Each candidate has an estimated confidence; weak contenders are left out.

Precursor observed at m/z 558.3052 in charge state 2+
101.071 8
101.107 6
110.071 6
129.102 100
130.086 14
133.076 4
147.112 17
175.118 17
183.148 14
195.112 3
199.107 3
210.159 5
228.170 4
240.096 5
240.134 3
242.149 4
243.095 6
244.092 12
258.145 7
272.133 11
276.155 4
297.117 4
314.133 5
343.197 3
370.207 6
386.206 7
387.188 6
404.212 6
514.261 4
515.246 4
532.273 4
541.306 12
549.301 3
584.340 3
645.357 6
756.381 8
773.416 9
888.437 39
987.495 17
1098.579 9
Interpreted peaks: 147.112 [y1 +K], 276.155 [y2 +E], 404.212 [y3 +Q], 532.273 [y4 +Q], 645.357 [y5 +L], 888.437 [y7 +EN], 987.495 [y8 +V], 228.170 [b2 +KV], 584.340 [b5 +ENL], 129.102 [y1-H2O], 130.086 [y1-NH3], 258.145 [y2-H2O], 386.206 [y3-H2O], 387.188 [y3-NH3], 514.261 [y4-H2O], 515.246 [y4-NH3], 210.159 [b2-H2O], 101.107 [a1], 549.301 [parent-H2O++], 370.207 [internal-LQQ], 101.071 [Imm-Q]
Peptide: KVENLQQEK
Confidence: very strong, 99%
Mods: none; Molecular formula: C47H82N14O17; Monoisotopic mass: 1114.5982 Da; Mass error: -2.1 ppm; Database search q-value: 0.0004

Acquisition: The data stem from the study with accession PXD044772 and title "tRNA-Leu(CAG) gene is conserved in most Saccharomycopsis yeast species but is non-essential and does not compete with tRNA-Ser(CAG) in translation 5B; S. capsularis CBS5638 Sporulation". The specimen is from Saccharomycopsis capsularis. The study asks whether the conserved tRNA-Leu(CAG) gene in Saccharomycopsis yeasts causes CUG codons to be read as leucine as well as serine, especially during meiosis and sporulation. This dataset holds label-free proteomics of sporulating Saccharomycopsis capsularis CBS5638 cultures, processed either as column-fractionated peptides or as whole cell lysates. The aim is to detect which amino acid is found at CUG codon sites. Proteolysis: trypsin. MS/MS acquired on Q Exactive. Where isotope peaks gave a fragment's charge, it was converted to its singly charged m/z.